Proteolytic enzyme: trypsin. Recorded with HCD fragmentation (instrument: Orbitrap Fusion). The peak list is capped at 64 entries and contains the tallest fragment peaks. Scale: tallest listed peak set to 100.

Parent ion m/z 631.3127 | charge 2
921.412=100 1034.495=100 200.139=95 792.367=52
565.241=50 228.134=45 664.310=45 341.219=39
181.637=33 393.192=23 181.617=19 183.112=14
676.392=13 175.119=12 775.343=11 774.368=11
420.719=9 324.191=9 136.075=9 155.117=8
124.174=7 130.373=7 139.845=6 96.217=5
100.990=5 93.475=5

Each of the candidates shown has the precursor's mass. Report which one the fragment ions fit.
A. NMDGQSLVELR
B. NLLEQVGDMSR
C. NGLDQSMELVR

Final answer: B, NLLEQVGDMSR.

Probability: 99%
Matched peaks: 175.119 (y1), 393.192 (y3), 565.241 (y5), 664.310 (y6), 792.367 (y7), 921.412 (y8), 1034.495 (y9), 228.134 (b2), 341.219 (b3), 775.343 (y7-NH3), 324.191 (b3-NH3), 200.139 (a2)